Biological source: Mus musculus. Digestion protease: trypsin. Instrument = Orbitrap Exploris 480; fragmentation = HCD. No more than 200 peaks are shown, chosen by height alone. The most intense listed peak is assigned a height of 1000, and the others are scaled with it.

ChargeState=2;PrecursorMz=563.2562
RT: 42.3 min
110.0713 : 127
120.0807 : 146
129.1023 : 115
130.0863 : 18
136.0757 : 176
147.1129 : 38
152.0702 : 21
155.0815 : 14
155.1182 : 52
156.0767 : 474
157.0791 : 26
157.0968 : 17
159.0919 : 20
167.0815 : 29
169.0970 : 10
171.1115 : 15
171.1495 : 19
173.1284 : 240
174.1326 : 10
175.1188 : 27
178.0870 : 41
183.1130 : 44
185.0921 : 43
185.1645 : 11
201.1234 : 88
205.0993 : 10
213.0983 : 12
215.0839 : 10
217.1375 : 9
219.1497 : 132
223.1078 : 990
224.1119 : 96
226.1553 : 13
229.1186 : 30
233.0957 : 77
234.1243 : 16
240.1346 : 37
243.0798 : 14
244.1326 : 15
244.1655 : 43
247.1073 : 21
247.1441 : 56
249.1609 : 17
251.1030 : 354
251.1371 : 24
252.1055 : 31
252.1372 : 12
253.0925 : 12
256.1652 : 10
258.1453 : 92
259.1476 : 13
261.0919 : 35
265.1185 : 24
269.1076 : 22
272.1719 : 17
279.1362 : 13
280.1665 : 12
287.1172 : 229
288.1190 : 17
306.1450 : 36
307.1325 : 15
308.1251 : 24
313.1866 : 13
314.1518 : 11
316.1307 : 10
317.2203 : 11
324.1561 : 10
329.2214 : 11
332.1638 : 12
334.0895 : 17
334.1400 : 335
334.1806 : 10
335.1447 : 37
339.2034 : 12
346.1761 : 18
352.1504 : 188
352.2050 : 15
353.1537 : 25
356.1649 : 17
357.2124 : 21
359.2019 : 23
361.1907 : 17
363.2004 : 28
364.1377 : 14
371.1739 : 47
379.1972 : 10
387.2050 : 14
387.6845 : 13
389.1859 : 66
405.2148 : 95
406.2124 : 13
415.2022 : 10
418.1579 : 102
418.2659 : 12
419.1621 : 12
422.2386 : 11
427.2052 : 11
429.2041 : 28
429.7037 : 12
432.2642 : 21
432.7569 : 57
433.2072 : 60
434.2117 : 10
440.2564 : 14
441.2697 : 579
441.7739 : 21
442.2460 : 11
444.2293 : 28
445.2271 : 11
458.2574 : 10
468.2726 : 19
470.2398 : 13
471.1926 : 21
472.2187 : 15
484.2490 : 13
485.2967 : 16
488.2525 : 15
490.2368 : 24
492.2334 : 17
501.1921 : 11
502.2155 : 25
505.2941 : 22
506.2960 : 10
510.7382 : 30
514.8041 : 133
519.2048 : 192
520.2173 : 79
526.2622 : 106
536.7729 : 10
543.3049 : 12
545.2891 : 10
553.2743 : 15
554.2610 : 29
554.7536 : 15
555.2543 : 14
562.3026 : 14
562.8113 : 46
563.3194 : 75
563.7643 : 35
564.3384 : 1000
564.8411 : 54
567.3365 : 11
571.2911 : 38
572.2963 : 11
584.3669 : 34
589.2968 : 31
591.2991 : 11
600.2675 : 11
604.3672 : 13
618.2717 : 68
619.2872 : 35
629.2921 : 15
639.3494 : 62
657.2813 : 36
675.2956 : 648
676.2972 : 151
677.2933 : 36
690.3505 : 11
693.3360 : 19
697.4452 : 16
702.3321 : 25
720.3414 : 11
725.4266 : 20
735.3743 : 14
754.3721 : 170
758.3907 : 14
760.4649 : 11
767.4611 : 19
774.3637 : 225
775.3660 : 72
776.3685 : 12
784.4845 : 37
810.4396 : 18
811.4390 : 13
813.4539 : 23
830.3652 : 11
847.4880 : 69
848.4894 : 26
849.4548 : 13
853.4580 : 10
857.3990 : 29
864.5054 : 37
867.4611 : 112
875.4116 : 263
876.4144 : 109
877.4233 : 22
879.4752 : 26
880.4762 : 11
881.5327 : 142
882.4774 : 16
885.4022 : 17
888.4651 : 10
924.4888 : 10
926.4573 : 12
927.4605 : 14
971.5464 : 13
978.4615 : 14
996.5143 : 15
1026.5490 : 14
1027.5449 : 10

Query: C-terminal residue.
Histidine, H.

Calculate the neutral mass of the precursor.
It comes to 1124.498 Da, via (m/z − 1.00728) × 2.

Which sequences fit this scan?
{"SYTVGVTMMH": "firm"}

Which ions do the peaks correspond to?
156.0767 = y1, 287.1172 = y2, 418.1579 = y3, 519.2048 = y4, 618.2717 = y5, 675.2956 = y6, 774.3637 = y7, 387.6845 = y7++, 875.4116 = y8, 251.1030 = b2, 352.1504 = b3, 269.1076 = y2-H2O, 501.1921 = y4-H2O, 600.2675 = y5-H2O, 657.2813 = y6-H2O, 857.3990 = y8-H2O, 429.2041 = y8-H2O++, 510.7382 = y9-H2O++, 334.1400 = b3-H2O, 433.2072 = b4-H2O, 589.2968 = b6-H2O, 690.3505 = b7-H2O, 223.1078 = a2, 324.1561 = a3, 129.1023 = int(VG-CO), 157.0968 = int(VG), 173.1284 = int(TV-CO), 183.1130 = int(TV-H2O), 201.1234 = int(TV), 205.0993 = int(TM-CO), 215.0839 = int(TM-H2O), 233.0957 = int(TM), 240.1346 = int(TVG-H2O), 247.1073 = int(YT-H2O), 256.1652 = int(VGV), 258.1453 = int(TVG), 265.1185 = int(YT), 314.1518 = int(VTM-H2O), 332.1638 = int(VTM), 357.2124 = int(TVGV), 364.1377 = int(TMM), 389.1859 = int(GVTM), 110.0713 = imm(H), 136.0757 = imm(Y), 157.0791 = y1 isotope, 174.1326 = int(TV-CO) isotope, 224.1119 = a2 isotope, 252.1055 = b2 isotope, 259.1476 = int(TVG) isotope, 288.1190 = y2 isotope, 335.1447 = b3-H2O isotope, 353.1537 = b3 isotope, 419.1621 = y3 isotope, 429.7037 = y8-H2O++ isotope, 434.2117 = b4-H2O isotope, 676.2972 = y6 isotope, 775.3660 = y7 isotope, 776.3685 = y7 2nd isotope, 876.4144 = y8 isotope, 877.4233 = y8 2nd isotope

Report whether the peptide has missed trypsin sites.
Missed sites: 0.

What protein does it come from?
Serpin H1 (Serpinh1, P19324), residues 228 to 237.

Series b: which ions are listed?
b2 and b3.